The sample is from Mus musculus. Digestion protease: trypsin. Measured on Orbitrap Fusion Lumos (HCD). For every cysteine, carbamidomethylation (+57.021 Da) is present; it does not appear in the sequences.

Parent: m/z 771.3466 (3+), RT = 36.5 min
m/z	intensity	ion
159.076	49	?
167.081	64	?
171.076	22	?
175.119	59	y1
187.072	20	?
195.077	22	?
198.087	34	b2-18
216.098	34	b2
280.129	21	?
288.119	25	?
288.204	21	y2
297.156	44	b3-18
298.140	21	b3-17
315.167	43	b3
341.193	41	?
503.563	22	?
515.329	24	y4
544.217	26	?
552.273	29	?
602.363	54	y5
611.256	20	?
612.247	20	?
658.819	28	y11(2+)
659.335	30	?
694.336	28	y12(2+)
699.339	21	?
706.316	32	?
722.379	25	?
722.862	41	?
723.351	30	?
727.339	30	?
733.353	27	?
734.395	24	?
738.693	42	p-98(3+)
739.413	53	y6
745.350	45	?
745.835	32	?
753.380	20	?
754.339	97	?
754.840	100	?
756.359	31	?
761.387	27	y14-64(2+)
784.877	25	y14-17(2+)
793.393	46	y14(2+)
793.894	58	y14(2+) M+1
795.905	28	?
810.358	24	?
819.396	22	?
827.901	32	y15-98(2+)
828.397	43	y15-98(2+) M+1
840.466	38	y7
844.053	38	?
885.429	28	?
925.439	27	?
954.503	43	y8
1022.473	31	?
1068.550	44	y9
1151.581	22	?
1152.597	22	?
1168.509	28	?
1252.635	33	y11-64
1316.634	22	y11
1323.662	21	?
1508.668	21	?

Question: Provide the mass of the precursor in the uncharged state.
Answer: That works out to 2311.018 Da: (m/z − 1.00728) × 3.

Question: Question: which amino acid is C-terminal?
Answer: Arginine, written R.

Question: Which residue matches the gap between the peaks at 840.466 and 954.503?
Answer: Delta = 114.037; match: asparagine (N) (residue mass 114.043).

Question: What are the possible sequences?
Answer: QSVMNS[Phospho]PTATM[Oxidation]NNTHSNILR
Probability correct: 99%

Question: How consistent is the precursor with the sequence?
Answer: Referenced to the computed m/z of 771.3435, the error is +4.0 ppm.

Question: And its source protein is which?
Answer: Glutamate receptor ionotropic, NMDA 2B (Grin2b, Q01097), residues 881 to 900.